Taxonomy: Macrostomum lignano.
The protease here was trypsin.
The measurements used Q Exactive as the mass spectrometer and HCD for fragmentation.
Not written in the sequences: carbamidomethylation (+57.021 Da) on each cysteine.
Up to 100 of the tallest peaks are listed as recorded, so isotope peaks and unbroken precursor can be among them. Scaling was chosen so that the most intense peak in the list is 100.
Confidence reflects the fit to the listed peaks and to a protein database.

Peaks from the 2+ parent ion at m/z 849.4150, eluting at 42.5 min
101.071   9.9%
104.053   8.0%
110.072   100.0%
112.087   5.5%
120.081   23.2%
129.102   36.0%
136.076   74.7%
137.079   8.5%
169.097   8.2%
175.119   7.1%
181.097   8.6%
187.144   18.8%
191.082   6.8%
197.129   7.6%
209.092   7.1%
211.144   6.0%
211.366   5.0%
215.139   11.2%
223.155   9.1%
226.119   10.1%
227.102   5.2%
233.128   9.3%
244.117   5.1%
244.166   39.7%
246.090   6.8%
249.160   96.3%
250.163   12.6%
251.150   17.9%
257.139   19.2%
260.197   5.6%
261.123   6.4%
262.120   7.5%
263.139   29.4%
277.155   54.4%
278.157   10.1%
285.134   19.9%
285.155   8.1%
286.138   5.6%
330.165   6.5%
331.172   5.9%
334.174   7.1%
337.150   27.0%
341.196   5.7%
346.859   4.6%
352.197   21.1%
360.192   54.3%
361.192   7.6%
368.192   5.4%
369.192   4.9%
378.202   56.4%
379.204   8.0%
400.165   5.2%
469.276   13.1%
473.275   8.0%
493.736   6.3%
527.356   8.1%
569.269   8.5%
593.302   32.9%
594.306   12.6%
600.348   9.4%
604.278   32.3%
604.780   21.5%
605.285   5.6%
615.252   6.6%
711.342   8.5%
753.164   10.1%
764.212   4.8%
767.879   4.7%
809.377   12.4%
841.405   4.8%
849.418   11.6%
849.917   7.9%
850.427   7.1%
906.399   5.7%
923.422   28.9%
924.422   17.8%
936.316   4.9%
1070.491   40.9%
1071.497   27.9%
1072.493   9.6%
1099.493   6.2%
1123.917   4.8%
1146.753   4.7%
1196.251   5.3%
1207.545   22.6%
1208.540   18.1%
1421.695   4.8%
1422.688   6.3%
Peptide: YITIHFNTDSSRPF [0.99]
Modified residues: none | Elemental formula: C78H112N20O23 | Mass error: -3.2 ppm | Share of listed intensity explained: 73% | Cleavages seen: 9 of 13 | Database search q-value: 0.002 | Neutral mass: 1696.815 Da | Specificity: one end was not made by the enzyme | Order not fixed by the main ion series: T8-D9, S10-R12, P13-F14
Assigned peaks:
- 110.072: imm. H
- 249.160: a2
- 136.076: imm. Y
- 378.202: b3
- 277.155: b2
- 360.192: b3-H2O
- 1070.491: y9
- 593.302: y5
- 604.278: y10^2
- 263.139: y2
- 923.422: y8
- 1071.497: y9+i
- 120.081: imm. F
- 1207.545: y10
- 604.780: y10^2+i
- 352.197: TIH internal
- 285.134: HF internal
- 257.139: HF-CO internal
- 187.144: IT-CO internal
- 1208.540: y10+i
- 251.150: IH internal
- 924.422: y8+i
- 250.163: a2+i
- 594.306: y5+i
- 809.377: y7
- 849.418: precursor^2
- 215.139: IT internal
- 278.157: b2+i
- 1072.493: y9+2i
- 223.155: IH-CO internal
- 137.079: imm. Y+i
- 711.342: y12^2
- 379.204: b3+i
- 473.275: b4-H2O
- 849.917: precursor^2+i
- 361.192: b3-H2O+i
- 197.129: IT-H2O internal
- 262.120: FN internal
- 1422.688: y12+i
- 331.172: SSR internal
- 906.399: y8-NH3
- 286.138: HF internal+i
- 605.285: y10^2+2i
- 112.087: imm. R-NH3
- 1421.695: y12
- 767.879: y13^2